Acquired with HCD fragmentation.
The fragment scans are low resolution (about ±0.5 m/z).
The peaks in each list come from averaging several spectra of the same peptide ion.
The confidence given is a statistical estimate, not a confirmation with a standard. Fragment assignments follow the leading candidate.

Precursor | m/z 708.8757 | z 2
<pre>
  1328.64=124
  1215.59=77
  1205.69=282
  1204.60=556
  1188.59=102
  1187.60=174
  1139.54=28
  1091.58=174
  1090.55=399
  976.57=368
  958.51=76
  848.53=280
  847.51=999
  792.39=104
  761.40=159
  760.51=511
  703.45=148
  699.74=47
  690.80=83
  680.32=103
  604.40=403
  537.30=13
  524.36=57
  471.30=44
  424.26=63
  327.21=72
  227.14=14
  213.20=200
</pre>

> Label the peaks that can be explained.
213.20 -> b(2); 327.21 -> b(3); 424.26 -> b(4)-NH3; 604.40 -> y(5); 699.74 -> precursor-H2O^2+; 703.45 -> y(6); 760.51 -> y(7); 761.40 -> y(7) iso1; 847.51 -> y(8); 848.53 -> y(8) iso1; 958.51 -> y(9)-H2O; 976.57 -> y(9); 1090.55 -> y(10); 1091.58 -> y(10) iso1; 1187.60 -> y(11)-NH3; 1188.59 -> y(11)-NH3 iso1; 1204.60 -> y(11); 1205.69 -> y(11) iso1

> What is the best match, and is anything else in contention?
VLNNESGVSQLTR
Confidence: 0.99

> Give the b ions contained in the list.
b2 and b3.

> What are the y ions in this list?
y5, y6, y7, y8, y9, y10 and y11.

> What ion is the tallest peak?
For m/z 847.51, the assignment is y(8): the last 8 residues (SGVSQLTR), charge 1+.